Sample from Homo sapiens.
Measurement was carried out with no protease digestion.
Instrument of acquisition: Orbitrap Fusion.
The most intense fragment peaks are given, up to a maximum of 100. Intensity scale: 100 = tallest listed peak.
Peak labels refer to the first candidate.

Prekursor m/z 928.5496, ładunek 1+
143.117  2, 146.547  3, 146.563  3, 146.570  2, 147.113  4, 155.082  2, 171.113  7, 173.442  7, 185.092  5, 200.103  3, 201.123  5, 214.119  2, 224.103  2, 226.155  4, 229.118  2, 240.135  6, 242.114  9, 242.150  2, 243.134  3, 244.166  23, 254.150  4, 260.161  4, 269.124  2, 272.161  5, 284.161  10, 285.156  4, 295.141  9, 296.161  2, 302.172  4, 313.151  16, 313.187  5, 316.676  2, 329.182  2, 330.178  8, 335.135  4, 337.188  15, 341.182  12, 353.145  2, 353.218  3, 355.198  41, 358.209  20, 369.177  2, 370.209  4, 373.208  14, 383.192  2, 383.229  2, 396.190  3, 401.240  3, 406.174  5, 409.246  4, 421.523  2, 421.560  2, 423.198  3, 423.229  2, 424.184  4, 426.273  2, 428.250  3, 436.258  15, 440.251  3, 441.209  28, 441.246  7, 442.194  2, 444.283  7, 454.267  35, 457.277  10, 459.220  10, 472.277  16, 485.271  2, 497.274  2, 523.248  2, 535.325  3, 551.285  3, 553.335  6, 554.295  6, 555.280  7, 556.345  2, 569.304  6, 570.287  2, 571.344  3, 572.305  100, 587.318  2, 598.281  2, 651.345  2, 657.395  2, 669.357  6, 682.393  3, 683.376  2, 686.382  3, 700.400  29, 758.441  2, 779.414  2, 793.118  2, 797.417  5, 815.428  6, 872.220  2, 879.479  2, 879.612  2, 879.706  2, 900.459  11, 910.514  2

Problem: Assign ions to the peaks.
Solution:
  147.113 y1 +K
  244.166 y2 +P
  358.209 y3 +N
  457.277 y4 +V
  556.345 y5 +V
  657.395 y6 +T
  758.441 y7 +T
  171.113 b2 +AV
  272.161 b3 +T
  373.208 b4 +T
  472.277 b5 +V
  571.344 b6 +V
  226.155 y2-H2O
  440.251 y4-NH3
  355.198 b4-H2O
  454.267 b5-H2O
  553.335 b6-H2O
  143.117 a2
  444.283 a5
  284.161 internal VTT-H2O
  302.172 internal VTT
  313.187 internal VVN
  401.240 internal VTTV

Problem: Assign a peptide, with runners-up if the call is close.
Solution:
#1 AVTTVVNPK - secure

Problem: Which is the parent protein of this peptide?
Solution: Integrin beta-1 (ITGB1, P05556), residues 786 to 794.